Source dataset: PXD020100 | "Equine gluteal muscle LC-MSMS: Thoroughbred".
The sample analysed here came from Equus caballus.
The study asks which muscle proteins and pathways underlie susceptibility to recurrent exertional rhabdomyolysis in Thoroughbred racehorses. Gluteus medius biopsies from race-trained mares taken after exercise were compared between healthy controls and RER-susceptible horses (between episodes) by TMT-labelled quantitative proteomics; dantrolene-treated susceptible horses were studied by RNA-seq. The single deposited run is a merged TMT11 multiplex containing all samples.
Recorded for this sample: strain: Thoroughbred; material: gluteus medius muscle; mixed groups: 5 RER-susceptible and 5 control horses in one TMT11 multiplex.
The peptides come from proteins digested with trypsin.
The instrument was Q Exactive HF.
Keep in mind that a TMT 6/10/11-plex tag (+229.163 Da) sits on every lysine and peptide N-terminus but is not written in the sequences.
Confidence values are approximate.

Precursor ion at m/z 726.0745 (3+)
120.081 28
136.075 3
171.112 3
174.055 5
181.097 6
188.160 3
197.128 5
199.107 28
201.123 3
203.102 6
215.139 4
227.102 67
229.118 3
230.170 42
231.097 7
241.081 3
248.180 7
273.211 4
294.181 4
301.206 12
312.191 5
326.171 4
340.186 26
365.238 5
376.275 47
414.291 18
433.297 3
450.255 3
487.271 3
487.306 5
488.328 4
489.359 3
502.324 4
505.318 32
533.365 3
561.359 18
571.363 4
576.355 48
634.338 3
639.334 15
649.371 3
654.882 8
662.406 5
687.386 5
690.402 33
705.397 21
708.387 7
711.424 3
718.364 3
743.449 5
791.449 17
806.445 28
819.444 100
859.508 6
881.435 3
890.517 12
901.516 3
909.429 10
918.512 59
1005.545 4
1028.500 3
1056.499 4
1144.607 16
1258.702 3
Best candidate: ALFEEVPELLTEAEK
Match confidence: high, 99%
Mods: only the fixed ones; Theoretical neutral mass: 2175.2080 Da; Error: -2.9 ppm; Observed mass: 2175.202 Da
Identified fragments: imm F (120.08), int VP (197.13), int PE-CO (199.11), int EV-CO (201.12), int TE-CO (203.10), int LT (215.14), int PE (227.10), int EV (229.12), tag ion (230.17), int TE (231.10), a1 (273.21), b1 (301.21), int EVP (326.17), int PEL (340.19), y1 (376.28), b2 (414.29), y2-H2O (487.31), y2 (505.32), a3 (533.37), b3 (561.36), y3 (576.36), a4 (662.41), y4-H2O (687.39), b4 (690.40), y4 (705.40), a5 (791.45), y5 (806.45), b5 (819.44), a6 (890.52), y6-H2O (901.52), b6 (918.51), b8 (1144.61), y9 (1258.70)